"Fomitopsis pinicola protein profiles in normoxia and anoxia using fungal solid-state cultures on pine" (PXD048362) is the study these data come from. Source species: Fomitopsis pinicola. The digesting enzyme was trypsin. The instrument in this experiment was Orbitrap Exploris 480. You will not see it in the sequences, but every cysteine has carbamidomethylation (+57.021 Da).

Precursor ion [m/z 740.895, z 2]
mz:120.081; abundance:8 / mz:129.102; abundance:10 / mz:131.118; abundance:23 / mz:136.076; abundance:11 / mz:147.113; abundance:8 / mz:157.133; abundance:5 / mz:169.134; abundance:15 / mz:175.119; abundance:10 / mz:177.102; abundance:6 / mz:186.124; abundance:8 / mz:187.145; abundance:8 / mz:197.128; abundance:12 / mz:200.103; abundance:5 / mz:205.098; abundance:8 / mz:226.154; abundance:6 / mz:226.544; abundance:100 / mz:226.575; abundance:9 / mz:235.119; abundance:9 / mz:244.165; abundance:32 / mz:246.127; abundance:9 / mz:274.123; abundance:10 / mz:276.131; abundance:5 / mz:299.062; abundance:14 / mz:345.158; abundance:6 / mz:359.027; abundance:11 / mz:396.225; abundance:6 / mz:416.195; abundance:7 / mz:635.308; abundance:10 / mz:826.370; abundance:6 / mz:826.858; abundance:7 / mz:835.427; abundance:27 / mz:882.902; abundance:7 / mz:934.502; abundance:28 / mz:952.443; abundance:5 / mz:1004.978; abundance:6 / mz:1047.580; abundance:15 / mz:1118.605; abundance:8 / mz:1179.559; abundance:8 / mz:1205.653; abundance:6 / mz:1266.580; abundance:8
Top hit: GFASAIVSLSTQGSR
Estimated confidence: 0.99
PTMs: none | Chemical formula: C63H105N19O22 | Backbone bonds with an ion: 8 of 14 | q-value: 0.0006 | Neutral mass: 1479.775 Da | Residues the ladder does not order: G1-F2, S8-L9, S10-S14
Ions assigned: 934.502 (y9) | 835.427 (y8) | 1047.580 (y10) | 635.308 (y6) | 175.119 (y1) | 205.098 (b2) | 120.081 (immonium F) | 1118.605 (y11) | 416.195 (b5-H2O) | 1205.653 (y12) | 177.102 (a2) | 345.158 (b4-H2O) | 276.131 (b3)